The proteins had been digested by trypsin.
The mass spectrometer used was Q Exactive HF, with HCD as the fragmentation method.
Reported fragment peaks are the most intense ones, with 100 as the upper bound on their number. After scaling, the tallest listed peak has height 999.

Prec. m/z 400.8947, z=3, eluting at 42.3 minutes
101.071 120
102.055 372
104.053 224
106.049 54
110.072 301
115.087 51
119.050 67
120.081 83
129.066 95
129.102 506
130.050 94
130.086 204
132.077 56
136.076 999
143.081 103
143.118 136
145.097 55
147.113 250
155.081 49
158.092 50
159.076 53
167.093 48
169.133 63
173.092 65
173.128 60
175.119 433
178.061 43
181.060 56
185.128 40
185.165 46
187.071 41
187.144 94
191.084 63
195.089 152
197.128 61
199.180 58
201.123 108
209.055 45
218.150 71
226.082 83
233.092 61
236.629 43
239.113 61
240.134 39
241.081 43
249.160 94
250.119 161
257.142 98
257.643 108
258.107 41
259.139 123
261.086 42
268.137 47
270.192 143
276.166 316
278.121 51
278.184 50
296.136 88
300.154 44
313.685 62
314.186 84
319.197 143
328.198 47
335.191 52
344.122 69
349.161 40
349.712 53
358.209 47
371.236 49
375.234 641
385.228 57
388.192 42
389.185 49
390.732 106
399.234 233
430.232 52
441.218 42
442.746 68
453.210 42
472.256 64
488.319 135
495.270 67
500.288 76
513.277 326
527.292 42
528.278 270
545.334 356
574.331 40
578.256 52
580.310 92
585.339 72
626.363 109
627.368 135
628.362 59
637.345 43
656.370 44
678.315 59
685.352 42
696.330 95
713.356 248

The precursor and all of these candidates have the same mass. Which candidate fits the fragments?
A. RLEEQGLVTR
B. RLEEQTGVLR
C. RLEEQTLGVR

A, sequence RLEEQGLVTR. b and y ions matched in the spectrum: 8 for A, 5 for B and 5 for C.

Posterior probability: 99%
Assigned peaks: 101.07 Q immonium | 102.06 E immonium | 158.09 y1-NH3 | 175.12 y1 | 259.14 y2-NH3 | 270.19 b2 | 276.17 y2 | 328.20 y6-H2O(2+) | 358.21 y3-NH3 | 371.24 a3 | 375.23 y3 | 399.23 b3 | 488.32 y4 | 528.28 b4 | 656.37 y6-NH3 | 696.33 b6-NH3 | 713.36 b6